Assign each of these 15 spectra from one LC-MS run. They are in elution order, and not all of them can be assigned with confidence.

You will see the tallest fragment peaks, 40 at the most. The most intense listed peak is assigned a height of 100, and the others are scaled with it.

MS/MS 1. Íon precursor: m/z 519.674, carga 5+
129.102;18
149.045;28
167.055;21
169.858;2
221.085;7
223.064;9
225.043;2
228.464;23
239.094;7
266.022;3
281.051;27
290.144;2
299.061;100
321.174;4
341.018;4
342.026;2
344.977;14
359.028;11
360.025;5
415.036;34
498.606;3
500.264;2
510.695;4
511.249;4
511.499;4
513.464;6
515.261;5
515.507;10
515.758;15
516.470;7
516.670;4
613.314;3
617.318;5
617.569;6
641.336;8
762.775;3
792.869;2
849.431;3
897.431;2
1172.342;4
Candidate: unassigned

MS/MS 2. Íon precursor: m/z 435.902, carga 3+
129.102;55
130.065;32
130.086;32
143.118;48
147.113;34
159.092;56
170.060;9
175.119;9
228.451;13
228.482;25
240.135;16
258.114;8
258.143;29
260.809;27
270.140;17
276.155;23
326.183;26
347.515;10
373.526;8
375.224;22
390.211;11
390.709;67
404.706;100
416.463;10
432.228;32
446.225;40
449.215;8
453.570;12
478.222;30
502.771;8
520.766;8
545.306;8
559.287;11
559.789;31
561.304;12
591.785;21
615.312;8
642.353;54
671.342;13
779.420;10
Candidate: AVQEVHPSPVSR
Certainty: fairly confident
Other candidates: none in contention
Molecular formula: C56H92N18O18
Protein: Krueppel-like factor 12 (KLF12, Q9Y4X4)
Residues: 266-277
Peaks accounted for:
mz,ion
143.118,a2
175.119,y1
390.211,y7++
545.306,y5
559.287,y10-H2O++
559.789,y10-NH3++
642.353,y6
779.420,y7

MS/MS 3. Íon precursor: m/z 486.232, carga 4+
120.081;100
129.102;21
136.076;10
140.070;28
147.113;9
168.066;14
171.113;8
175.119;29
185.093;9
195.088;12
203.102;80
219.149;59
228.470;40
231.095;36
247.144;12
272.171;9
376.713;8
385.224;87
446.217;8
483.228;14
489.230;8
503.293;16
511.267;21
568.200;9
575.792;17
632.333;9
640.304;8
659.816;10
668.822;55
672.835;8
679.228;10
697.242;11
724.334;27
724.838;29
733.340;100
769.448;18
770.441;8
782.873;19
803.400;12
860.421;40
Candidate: TEFVEGEEHDHRITSR
Certainty: confident
Other candidates: none in contention
Molecular formula: C81H124N26O30
Protein: Kinesin-like protein KIF14 (KIF14, Q15058)
Residues: 583-598
Peaks accounted for:
mz,ion
120.081,F immonium
175.119,y1
203.102,a2
219.149,int. FV-CO
231.095,b2
247.144,int. FV
376.713,y6-NH3++
385.224,y6++
446.217,y11+++
489.230,y12+++
511.267,y8++
575.792,y9++
640.304,y10++
659.816,y11-H2O++
668.822,y11++
724.334,y12-H2O++
724.838,y12-NH3++
733.340,y12++
769.448,y6
782.873,y13++

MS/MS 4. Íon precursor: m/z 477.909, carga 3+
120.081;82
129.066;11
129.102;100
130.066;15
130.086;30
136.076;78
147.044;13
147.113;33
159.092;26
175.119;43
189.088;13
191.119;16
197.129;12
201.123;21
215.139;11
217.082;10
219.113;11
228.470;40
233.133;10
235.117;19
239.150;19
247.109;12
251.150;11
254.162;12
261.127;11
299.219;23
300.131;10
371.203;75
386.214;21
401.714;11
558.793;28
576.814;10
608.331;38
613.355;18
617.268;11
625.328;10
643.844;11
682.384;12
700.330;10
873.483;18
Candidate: unknown

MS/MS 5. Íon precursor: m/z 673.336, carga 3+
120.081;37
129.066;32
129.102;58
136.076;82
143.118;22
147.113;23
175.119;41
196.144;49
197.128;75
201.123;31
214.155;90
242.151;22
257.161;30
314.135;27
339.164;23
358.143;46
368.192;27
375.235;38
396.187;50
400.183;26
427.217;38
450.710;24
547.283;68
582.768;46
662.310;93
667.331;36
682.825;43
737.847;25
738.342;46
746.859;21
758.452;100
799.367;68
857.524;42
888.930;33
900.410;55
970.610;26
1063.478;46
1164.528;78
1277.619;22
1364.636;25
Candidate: NIQGLKTLMSDIQYYCK
Certainty: doubtful
Other candidates: QIGGGIQSITYTHNGDISR at M+1 - doubtful
Different peptides fit this precursor.
Peaks accounted for, taking the likeliest candidate:
mz,ion
129.102,y1-H2O
136.076,Y immonium
147.113,y1
339.164,b3-NH3
396.187,b4-NH3
667.331,parent-H2O+++
682.825,y11++
737.847,y12-H2O++
738.342,y12-NH3++
746.859,y12++
1364.636,y11

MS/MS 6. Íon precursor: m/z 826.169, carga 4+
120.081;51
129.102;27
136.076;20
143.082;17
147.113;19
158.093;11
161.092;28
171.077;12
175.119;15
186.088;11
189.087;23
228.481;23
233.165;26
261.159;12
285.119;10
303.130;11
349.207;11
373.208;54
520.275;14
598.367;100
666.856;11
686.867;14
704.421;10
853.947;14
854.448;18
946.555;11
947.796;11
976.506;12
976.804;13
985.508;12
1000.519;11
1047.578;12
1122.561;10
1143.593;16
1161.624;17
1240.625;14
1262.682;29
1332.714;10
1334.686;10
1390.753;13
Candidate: unknown

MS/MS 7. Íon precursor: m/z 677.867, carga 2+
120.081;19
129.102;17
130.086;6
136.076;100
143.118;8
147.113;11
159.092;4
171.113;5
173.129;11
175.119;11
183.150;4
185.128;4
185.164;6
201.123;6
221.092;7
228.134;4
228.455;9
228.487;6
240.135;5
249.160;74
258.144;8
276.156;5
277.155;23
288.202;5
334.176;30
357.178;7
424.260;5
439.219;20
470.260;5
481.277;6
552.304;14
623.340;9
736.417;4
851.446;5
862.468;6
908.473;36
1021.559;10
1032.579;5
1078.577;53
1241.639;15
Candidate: no peptide assigned

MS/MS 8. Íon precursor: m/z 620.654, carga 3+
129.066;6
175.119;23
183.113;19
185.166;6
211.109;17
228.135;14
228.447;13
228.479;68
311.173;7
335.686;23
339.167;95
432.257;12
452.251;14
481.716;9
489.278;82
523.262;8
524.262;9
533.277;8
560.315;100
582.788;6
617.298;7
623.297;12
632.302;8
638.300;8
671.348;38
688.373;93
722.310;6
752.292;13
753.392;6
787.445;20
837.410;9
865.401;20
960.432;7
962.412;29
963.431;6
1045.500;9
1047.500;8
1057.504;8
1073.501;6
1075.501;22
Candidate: no confident match

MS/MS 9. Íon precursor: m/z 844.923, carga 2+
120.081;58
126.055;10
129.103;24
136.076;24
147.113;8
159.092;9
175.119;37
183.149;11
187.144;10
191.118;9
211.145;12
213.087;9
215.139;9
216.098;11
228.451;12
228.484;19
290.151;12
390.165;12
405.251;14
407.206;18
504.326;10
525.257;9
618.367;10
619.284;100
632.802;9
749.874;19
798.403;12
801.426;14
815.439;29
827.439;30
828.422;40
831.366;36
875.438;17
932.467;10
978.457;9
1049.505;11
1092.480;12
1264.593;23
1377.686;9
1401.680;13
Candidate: none found

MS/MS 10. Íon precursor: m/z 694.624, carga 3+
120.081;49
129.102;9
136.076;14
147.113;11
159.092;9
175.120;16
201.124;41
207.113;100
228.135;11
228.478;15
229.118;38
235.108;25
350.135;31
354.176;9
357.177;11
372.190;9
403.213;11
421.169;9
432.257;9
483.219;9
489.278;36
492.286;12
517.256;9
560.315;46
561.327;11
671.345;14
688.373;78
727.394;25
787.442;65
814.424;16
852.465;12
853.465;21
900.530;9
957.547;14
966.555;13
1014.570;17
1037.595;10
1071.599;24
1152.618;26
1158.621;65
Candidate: not identified

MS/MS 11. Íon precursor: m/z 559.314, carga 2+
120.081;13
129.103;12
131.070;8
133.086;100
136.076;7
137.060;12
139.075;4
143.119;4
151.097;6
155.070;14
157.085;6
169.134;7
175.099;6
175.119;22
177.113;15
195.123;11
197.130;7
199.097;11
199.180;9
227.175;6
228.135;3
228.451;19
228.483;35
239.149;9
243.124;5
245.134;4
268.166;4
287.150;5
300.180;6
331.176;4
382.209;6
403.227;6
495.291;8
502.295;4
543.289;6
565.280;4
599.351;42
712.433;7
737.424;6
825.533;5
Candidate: not identified
Seems to contain ions of: ILEPGLNILIPVLDR (3+), giving y1 175.119, b2 227.175, y3 403.227, y4 502.295, y5 599.351, y6 712.433, b7 737.424

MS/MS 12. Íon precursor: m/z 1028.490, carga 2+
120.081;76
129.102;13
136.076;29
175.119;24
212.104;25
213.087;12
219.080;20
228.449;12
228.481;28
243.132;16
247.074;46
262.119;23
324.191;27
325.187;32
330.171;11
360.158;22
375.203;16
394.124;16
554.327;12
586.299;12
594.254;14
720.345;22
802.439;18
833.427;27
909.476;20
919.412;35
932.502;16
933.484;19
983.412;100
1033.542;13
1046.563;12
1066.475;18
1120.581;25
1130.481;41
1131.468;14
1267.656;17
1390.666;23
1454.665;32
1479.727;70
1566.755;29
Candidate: none found

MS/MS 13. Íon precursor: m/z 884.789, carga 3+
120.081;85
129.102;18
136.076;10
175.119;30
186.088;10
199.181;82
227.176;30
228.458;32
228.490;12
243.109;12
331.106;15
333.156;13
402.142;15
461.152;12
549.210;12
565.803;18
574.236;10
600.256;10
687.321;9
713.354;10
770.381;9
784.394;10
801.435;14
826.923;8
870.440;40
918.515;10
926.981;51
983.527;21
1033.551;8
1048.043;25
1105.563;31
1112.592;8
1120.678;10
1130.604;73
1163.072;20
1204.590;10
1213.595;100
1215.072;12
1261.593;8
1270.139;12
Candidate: IITDDEIISLSIEFFDQNRLDR
Certainty: confident
Other candidates: none in contention
Molecular formula: C117H186N30O40
Protein: Polycomb complex protein BMI-1 (BMI1, P35226)
Residues: 124-145
Peaks accounted for:
mz,ion
120.081,F immonium
175.119,y1
199.181,a2
227.176,b2
243.109,int. QN
461.152,int. TDDE
687.321,b6
770.381,y12++
801.435,y6
826.923,y13++
870.440,y14++
926.981,y15++
983.527,y16++
1048.043,y17++
1105.563,y18++
1163.072,y19++
1204.590,y20-H2O++
1213.595,y20++
1270.139,y21++

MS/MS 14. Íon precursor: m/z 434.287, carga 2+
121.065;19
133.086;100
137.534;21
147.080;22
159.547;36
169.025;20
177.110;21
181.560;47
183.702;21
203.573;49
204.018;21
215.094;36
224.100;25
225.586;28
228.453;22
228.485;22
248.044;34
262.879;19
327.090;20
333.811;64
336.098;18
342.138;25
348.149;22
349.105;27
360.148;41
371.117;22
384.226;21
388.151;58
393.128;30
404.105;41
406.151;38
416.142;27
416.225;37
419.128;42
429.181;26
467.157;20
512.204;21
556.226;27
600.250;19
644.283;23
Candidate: none found

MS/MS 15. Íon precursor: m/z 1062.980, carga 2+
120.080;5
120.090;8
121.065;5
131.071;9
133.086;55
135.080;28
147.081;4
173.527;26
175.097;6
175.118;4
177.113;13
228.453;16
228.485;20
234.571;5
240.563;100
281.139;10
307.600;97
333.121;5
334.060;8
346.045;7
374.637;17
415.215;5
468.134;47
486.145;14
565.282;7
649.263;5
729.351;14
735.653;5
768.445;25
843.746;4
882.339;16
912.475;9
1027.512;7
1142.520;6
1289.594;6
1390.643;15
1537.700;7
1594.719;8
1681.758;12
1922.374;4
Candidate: no confident match

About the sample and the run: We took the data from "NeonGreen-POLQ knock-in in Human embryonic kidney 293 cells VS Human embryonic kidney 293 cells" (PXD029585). Species: Homo sapiens. Pull-down of endogenously NeonGreen-tagged DNA polymerase theta (Polθ) from nuclear extracts of HEK-293T knock-in cells to identify its binding partners, compared with the same beads incubated in extracts of untagged parental HEK cells. The study addresses how Polθ repairs DNA double-strand breaks in mitosis and interacts with homologous recombination proteins; three independent experiments were analysed. Experimental condition: strain: HEK-293T; material: nuclear extract; extract: mNeonGreen-Trap immunoprecipitation. Proteins were subjected to digestion with trypsin. Mass spectrometer: Orbitrap Exploris 480. Fragmentation method: HCD.